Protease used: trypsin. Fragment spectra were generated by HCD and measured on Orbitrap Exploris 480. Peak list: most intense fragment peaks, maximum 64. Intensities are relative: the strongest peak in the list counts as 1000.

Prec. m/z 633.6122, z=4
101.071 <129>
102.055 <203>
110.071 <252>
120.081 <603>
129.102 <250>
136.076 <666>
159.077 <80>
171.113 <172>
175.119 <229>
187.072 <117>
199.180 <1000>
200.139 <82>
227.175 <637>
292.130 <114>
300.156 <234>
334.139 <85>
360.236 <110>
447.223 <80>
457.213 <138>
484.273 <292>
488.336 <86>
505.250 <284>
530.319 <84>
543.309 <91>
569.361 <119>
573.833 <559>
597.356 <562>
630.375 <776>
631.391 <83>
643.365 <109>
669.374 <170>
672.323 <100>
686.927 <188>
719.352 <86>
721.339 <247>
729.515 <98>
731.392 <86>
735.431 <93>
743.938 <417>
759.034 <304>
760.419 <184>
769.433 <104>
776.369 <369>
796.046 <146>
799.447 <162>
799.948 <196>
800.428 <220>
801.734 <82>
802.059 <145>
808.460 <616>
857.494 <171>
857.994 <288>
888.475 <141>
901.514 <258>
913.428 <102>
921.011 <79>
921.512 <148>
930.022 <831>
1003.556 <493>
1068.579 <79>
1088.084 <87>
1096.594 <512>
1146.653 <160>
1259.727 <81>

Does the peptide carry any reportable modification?
Nope.

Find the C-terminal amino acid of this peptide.
R (arginine).

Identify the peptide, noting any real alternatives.
LLIGEFGSVENLLSNTDKLKGKR, probability 99%

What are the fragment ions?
[(199.180, "a2"), (930.022, "y17 2+"), (630.375, "y11 2+"), (227.175, "b2"), (808.460, "y14 2+"), (120.081, "immonium F"), (573.833, "y10 2+"), (1096.594, "y20 2+"), (1003.556, "y18 2+"), (743.938, "y13 2+"), (857.994, "y15 2+"), (901.514, "y16 2+"), (300.156, "int IGE"), (175.119, "y1"), (102.055, "immonium E"), (799.948, "y14-NH3 2+"), (171.113, "int IG"), (669.374, "y18 3+"), (1146.653, "y10"), (921.512, "y17-NH3 2+"), (187.072, "int GE"), (292.130, "int FGS"), (360.236, "y3"), (729.515, "y6"), (735.431, "y13-NH3 2+"), (1088.084, "y20-NH3 2+"), (488.336, "y4"), (731.392, "y20 3+"), (334.139, "int GEF"), (530.319, "y9 2+"), (159.077, "int GE-CO"), (447.223, "int IGEF"), (921.011, "y17-H2O 2+")]

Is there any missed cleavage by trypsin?
3, after K18, K20 and K22.